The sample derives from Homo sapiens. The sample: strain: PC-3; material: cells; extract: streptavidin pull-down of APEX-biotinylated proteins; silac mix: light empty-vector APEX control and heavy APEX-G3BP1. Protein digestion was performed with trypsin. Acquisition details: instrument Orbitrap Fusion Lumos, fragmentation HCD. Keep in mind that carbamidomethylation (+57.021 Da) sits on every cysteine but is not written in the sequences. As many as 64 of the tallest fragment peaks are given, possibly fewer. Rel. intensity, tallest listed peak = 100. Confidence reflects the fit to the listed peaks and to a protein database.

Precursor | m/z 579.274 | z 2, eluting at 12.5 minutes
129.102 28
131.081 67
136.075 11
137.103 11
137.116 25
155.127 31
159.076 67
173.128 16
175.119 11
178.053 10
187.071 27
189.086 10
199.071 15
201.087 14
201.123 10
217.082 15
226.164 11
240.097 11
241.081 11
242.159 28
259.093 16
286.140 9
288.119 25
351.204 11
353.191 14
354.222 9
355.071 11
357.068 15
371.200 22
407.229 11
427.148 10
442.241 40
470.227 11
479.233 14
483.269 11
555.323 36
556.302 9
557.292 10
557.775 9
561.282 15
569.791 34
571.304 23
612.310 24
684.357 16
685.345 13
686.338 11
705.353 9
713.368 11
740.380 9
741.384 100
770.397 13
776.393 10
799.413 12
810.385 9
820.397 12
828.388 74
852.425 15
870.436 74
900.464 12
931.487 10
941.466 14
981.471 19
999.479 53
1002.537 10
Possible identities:
- SAEEGELAESK(+8) - firm
Calculated mass: 1156.5339 Da
Intensity explained: 56%
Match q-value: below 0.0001
Protein: 182 kDa tankyrase-1-binding protein (TNKS1BP1, Q9C0C2)
Residues: 1666-1676
Precursor neutral mass: 1156.533 Da
Order taken from the database: S1-A2
Labelled peaks: {"y1": 155.127, "y2": 242.159, "y3": 371.200, "y4": 442.241, "y5": 555.323, "y6": 684.357, "y7": 741.384, "y8": 870.436, "y9": 999.479, "b2": 159.076, "b3": 288.119, "y1-H2O": 137.116, "y3-H2O": 353.191, "y8-H2O": 852.425, "y9-H2O": 981.471, "a2": 131.081, "internal EG": 187.071, "internal ES-CO": 189.086, "internal ES-H2O": 199.071, "internal AE": 201.087, "internal ES": 217.082, "internal EE-H2O": 241.081, "internal EE": 259.093}